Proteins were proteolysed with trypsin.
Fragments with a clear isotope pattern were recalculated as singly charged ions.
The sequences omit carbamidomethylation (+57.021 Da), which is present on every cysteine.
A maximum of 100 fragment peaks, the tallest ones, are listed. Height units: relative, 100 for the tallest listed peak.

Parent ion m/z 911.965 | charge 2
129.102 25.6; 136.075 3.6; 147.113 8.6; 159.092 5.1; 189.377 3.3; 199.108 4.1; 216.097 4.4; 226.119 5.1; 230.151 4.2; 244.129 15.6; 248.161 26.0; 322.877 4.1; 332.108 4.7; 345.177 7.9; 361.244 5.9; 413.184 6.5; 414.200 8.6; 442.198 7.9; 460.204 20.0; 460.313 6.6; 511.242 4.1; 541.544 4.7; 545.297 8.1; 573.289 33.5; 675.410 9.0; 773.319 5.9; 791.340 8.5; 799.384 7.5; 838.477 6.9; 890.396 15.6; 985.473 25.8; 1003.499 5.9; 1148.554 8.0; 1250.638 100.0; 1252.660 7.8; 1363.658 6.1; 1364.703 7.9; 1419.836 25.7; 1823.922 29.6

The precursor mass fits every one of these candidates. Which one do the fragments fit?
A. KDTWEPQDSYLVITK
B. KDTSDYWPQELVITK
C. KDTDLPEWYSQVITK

The answer is C, KDTDLPEWYSQVITK.

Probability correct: 99%
Explained peaks:
ion	m/z
y1	147.113
y2	248.161
y3	361.244
y4	460.313
y6	675.410
y10	1250.638
b2	244.129
b3	345.177
b4	460.204
b5	573.289
b7	799.384
b8	985.473
y1-H2O	129.102
y2-H2O	230.151
b2-H2O	226.119
b4-H2O	442.198
a5	545.297
int(SQ)	216.097
int(DTD)	332.108
int(PEW)	413.184
int(PEWYSQ)	791.340
immonium Y	136.075
immonium W	159.092